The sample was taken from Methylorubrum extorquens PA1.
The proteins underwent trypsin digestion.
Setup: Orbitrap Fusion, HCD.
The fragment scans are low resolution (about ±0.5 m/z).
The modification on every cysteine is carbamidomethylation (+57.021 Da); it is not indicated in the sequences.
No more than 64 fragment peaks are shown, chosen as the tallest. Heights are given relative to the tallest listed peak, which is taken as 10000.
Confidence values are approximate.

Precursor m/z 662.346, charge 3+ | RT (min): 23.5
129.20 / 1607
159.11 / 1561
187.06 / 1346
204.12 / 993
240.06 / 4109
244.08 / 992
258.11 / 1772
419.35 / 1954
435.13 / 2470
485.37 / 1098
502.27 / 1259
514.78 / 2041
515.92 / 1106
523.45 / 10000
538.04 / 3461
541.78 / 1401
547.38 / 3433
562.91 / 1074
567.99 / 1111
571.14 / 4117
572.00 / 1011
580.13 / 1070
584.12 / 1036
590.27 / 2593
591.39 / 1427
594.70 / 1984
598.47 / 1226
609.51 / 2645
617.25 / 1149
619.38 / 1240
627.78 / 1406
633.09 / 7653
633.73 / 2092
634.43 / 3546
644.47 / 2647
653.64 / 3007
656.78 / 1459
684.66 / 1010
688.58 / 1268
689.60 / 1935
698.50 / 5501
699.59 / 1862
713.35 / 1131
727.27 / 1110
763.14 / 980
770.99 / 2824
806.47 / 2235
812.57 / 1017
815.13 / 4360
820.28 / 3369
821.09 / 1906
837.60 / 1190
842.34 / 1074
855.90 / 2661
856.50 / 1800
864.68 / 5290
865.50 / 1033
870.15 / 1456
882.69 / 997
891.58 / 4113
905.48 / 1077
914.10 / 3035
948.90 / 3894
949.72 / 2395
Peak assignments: y2 = 204.12 | y6 = 590.27 | y7 = 727.27 | y15^2 = 815.13 | y16^2 = 864.68 | y17^2 = 914.10 | b2 = 159.11 | b3 = 258.11 | b13^2 = 698.50 | b15^2 = 820.28 | b15^3 = 547.38 | b17^2 = 891.58 | b18^2 = 948.90 | y2-17 = 187.06 | b3-18 = 240.06
Interpretation: ASVVTEQRKSATHPFAANA [almost certain]
Intensity explained: 32%
Bond coverage: 8 of 18
Precursor neutral mass: 1984.016 Da
Order taken from the database: A1-S2, T5-T12, P14-F15